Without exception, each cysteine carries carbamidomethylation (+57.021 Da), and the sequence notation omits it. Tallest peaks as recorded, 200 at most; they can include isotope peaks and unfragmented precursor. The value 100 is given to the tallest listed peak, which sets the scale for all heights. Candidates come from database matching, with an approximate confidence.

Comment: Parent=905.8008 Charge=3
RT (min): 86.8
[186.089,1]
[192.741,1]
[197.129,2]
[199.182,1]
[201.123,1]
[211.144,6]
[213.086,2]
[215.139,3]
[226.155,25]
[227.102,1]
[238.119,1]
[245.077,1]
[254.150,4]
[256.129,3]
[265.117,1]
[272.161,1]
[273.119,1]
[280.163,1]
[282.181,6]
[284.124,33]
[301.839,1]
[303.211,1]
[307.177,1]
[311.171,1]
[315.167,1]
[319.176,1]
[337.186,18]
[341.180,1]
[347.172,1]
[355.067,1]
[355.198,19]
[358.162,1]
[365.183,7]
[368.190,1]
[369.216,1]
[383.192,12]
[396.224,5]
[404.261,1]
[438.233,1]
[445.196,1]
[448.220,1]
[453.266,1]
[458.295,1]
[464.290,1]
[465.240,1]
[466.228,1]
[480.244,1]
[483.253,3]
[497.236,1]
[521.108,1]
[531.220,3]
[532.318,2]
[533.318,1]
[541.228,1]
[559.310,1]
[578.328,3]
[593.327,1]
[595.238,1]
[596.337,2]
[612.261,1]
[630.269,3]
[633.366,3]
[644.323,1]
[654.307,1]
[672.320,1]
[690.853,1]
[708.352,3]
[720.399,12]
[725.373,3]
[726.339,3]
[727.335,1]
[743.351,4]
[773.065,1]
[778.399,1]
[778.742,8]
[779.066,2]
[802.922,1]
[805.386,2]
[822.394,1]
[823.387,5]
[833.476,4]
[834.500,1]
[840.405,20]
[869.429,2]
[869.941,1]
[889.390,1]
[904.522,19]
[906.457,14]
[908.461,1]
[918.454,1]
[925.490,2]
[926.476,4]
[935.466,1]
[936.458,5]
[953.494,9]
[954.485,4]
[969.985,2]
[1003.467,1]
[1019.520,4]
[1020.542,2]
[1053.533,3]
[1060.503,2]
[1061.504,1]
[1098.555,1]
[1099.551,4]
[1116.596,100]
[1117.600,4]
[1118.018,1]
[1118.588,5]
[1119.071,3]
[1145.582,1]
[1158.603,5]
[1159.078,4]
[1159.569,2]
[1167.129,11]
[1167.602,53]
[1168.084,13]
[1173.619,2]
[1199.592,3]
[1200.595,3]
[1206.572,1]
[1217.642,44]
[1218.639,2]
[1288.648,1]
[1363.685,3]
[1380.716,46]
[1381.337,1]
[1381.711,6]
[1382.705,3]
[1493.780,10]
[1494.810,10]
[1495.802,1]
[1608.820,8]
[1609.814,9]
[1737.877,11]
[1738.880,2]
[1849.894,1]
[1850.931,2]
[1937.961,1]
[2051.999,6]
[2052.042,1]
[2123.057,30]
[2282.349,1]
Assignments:
ion	m/z
y2	303.211
y3	404.261
y4	532.318
y5	633.366
y6	720.399
y7	833.476
y10	1116.596
y11	1217.642
y12	1380.716
y12++	690.853
y13	1493.780
y14	1608.820
y15	1737.877
y15++	869.429
y16	1850.931
y17	1937.961
y18	2052.042
y19	2123.057
y20++	1118.588
b3	284.124
b4	383.192
b5	480.244
b6	593.327
b8	778.399
y12-NH3	1363.685
y19-NH3++	1053.533
y21-NH3++	1158.603
b4-H2O	365.183
a3	256.129
a4	355.198
int PV	197.129
int SL	201.123
int PI	211.144
int PD	213.086
int ED	245.077
int GPV	254.150
int YT	265.117
int ALS	272.161
int ANS	273.119
int PIA	282.181
int NSL	315.167
int LED	358.162
int PIAN	396.224
int PIANS	483.253
int PIANSL	596.337
y4 13C	533.318
y10 13C	1117.600
y11 13C	1218.639
y12 13C	1381.711
y12 13C2	1382.705
y14 13C	1609.814
y15 13C	1738.880
Best match: [Acetyl]-SGPVPIANSLEDIYTPDALSTQTKR, probability 99%
PTMs: acetylation on the N-terminus
Cleavages seen: 19 of 24
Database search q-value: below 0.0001
From protein: Galactokinase (SMACR_03772, A0A8S8ZGU7)
Residues whose order the peaks leave open: S1-P3, P16-A18, K24-R25

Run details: Species: Sordaria macrospora. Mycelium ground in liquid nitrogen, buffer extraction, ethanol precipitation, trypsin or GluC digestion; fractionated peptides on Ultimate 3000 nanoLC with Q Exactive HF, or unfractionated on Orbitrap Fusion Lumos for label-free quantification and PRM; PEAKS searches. Experimental condition: strain: R19027 (wild type); genotype: wild type; genome: PRJNA391581; material: mycelium; time: 7 days; medium: BMM liquid medium; method: trypsin digestion, pH 8. Enzyme: trypsin.